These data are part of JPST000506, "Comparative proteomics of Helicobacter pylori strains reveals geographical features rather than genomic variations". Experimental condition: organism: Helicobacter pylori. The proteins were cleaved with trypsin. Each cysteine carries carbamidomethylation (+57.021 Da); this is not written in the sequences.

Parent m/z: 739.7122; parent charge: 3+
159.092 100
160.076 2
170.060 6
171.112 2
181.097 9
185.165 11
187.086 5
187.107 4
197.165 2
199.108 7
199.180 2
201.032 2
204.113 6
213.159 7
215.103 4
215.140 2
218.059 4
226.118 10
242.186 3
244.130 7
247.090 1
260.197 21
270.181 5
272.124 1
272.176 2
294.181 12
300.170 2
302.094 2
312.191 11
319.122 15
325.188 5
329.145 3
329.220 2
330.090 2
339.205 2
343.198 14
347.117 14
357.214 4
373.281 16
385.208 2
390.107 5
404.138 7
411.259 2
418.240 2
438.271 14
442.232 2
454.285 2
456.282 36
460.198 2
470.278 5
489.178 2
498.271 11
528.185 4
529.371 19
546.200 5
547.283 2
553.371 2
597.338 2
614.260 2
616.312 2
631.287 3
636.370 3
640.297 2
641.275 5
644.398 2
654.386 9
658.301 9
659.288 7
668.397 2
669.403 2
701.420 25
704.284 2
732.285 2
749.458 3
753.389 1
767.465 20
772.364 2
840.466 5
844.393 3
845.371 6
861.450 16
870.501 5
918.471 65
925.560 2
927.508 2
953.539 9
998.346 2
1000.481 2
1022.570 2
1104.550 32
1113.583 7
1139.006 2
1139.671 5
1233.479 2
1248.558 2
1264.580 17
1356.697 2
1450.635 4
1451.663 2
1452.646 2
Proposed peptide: VDKIPTLWCWGCGDGVILK
Estimated confidence: confident, 99%
Modified residues: only the fixed ones
Elemental formula: C101H157N25O27S2
Monoisotopic mass: 2216.1122 Da
Error: +1.2 ppm
Annotated peaks: 159.09 W immonium; 171.11 PT-CO internal; 181.10 PT-H2O internal; 185.17 VI-CO internal; 187.11 a2; 199.11 PT internal; 213.16 VI internal; 215.10 b2; 215.14 TL internal; 218.06 GC internal; 242.19 y2-H2O; 244.13 DK internal; 260.20 y2; 270.18 GVI internal; 272.12 DGV internal; 272.18 LW-CO internal; 294.18 IPT-H2O internal; 300.17 LW internal; 312.19 IPT internal; 319.12 WC-CO internal; 325.19 b3-H2O; 329.15 GDGV internal; 343.20 b3; 347.12 WC internal; 357.21 DKI internal; 373.28 y3; 385.21 DGVI internal; 390.11 GCGD internal; 404.14 CWG internal; 438.27 b4-H2O; 456.28 b4; 460.20 LWC internal; 498.27 PTLW internal; 529.37 y5; 636.37 b6-H2O; 644.40 y6; 654.39 b6; 658.30 PTLWC internal; 701.42 y7; 749.46 b7-H2O; 767.47 b7; 861.45 y8; 918.47 y9; 953.54 b8; 1104.55 y10; 1113.58 b9; 1264.58 y11